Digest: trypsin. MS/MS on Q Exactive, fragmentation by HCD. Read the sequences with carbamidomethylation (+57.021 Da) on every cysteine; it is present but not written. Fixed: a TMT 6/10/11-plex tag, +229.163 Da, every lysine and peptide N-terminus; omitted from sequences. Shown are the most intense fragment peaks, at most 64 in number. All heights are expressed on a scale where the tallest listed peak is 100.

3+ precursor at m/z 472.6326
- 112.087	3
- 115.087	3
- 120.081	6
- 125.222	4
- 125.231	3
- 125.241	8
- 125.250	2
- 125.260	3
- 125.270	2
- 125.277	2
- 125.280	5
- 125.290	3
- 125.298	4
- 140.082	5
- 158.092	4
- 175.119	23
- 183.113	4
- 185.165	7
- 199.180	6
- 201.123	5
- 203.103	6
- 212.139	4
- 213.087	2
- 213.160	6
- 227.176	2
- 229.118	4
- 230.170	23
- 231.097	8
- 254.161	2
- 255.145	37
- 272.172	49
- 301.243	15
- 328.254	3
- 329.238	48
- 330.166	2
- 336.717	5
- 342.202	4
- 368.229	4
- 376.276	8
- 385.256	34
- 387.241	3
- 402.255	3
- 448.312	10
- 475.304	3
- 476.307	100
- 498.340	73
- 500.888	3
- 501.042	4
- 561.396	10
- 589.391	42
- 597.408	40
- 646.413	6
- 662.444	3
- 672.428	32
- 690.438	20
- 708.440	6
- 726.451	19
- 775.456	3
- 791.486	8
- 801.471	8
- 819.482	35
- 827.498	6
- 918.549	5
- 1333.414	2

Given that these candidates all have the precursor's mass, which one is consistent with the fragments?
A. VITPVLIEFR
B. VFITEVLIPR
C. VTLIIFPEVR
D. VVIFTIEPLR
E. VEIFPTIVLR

The answer is B. Ion matches (b and y): 2 for A, 13 for B, 2 for C, 3 for D and 2 for E.

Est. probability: 99%
Assignments:
112.09  imm(R-17)
120.08  imm(F)
158.09  y1-17
175.12  y1
185.17  int(VL-28)
199.18  int(LI-28)
201.12  int(EV-28)
203.10  int(TE-28)
213.09  int(TE-18)
213.16  int(VL)
227.18  int(LI)
229.12  int(EV)
230.17  cleaved tag
231.10  int(TE)
254.16  y2-18
255.15  y2-17
272.17  y2
301.24  a1
329.24  b1
330.17  int(TEV)
342.20  int(EVL)
368.23  y3-17
385.26  y3
448.31  a2
476.31  b2
498.34  y4
561.40  a3
589.39  b3
597.41  y5
662.44  a4
672.43  b4-18
690.44  b4
708.44  y6-18
726.45  y6
791.49  a5
801.47  b5-18
819.48  b5
827.50  y7
918.55  b6